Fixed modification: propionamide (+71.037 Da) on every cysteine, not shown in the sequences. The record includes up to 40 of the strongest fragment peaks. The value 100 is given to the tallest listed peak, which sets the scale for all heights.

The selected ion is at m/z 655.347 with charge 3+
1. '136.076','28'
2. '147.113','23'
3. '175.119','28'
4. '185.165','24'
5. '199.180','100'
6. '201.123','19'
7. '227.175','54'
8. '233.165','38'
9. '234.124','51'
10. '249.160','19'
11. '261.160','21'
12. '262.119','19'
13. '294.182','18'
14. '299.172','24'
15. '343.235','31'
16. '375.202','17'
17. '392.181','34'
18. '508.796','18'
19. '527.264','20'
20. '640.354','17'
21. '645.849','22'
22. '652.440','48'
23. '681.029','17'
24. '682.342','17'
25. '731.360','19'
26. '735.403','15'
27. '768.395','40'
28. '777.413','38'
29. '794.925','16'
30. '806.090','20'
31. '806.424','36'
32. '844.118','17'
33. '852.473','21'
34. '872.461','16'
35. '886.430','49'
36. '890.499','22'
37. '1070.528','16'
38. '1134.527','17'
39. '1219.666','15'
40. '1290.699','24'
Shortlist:
* LIIYDIVDM(ox)HAAADIFK [0.90]
Intensity explained: 31%; Backbone bonds with an ion: 7 of 16; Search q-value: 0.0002; Protein's organism: Homo sapiens; Precursor neutral mass: 1963.019 Da; Order not fixed by the main ion series: I3-Y4, D5-V7, D8-M9, A11-I15
Interpreted peaks: 136.08 [imm(Y)], 147.11 [y_1], 199.18 [a_2], 227.18 [b_2], 294.18 [y_2], 392.18 [internal IYD], 731.36 [y_13 2+], 735.40 [y_7], 872.46 [y_8], 1070.53 [y_10-CH4SO], 1134.53 [y_10]

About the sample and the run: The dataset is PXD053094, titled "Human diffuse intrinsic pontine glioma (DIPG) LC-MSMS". Taxon: Homo sapiens. Recorded for this sample: material: anti-Flag immunoprecipitate from whole-cell lysate; extract: Flag affinity pull-down, SDS-PAGE gel bands. Protease: trypsin. Fragmentation was carried out by HCD, with Q Exactive HF as the instrument.